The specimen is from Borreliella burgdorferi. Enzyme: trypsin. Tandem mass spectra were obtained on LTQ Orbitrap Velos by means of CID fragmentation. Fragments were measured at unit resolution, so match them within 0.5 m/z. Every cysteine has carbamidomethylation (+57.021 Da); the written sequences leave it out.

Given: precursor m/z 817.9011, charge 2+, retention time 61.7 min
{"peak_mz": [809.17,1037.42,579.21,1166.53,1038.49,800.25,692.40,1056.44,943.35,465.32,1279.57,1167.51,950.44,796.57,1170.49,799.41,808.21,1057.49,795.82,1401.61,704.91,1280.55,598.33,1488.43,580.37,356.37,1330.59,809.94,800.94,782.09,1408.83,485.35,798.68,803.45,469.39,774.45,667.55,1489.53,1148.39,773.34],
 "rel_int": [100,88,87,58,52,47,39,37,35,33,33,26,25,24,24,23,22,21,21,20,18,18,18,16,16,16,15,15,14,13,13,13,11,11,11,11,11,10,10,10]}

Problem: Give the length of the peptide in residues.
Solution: The peptide has 14 residues.

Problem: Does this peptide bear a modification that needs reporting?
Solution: No.

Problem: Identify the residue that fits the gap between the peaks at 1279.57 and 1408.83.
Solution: Difference 129.26, in line with glutamate (E) (residue mass 129.04).

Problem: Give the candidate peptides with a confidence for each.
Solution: LLEIESEELNCASK (confident, 99%)

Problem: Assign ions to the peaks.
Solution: b3+ at 356.37, y4+ at 465.32, b4+ at 469.39, y5+ at 579.21, b5+ at 598.33, y6+ at 692.40, y12++ at 704.91, b7-H2O+ at 796.57, prec-H2O++ at 809.17, b8+ at 943.35, y8+ at 950.44, y9+ at 1037.42, y9+ iso1 at 1038.49, b9+ at 1056.44, b9+ iso1 at 1057.49, y10-H2O+ at 1148.39, y10+ at 1166.53, y10+ iso1 at 1167.51, b10+ at 1170.49, y11+ at 1279.57, y11+ iso1 at 1280.55, b11+ at 1330.59, b12+ at 1401.61, y12+ at 1408.83, b13+ at 1488.43, b13+ iso1 at 1489.53